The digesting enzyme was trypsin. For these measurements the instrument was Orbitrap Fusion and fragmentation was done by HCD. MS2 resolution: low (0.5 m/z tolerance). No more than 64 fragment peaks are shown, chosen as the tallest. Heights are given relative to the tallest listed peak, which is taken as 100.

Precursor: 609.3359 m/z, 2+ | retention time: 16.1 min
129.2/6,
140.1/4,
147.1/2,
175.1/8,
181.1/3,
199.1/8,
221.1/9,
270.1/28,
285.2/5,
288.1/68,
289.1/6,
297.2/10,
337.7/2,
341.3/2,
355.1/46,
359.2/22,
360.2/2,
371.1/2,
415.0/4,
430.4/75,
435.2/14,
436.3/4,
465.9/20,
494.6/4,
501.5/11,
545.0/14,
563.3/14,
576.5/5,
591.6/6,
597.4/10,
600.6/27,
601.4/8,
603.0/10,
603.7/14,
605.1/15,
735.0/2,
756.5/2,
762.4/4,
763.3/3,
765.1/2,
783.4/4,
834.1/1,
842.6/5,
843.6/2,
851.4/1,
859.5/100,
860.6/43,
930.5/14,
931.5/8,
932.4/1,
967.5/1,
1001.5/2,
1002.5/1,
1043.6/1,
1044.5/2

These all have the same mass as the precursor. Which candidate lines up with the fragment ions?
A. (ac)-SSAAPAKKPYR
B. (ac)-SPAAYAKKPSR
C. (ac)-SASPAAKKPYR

Answer: A
Matches among the b and y ions: 16 for A, 7 for B and 11 for C.

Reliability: 99%
Explained peaks:
y1 175.1
y3 435.2
y4 563.3
y6 762.4
y7 859.5
y7++ 430.4
y8 930.5
y8++ 465.9
y9 1001.5
y9++ 501.5
y10++ 545.0
b3 288.1
b4 359.2
b8 783.4
b10 1043.6
y7-NH3 842.6
b2-H2O 199.1
b3-H2O 270.1
b4-H2O 341.3
parent-H2O++ 600.6
b4 iso1 360.2
y3 iso1 436.3
y7-NH3 iso1 843.6
y7 iso1 860.6
y8 iso1 931.5
y9 iso1 1002.5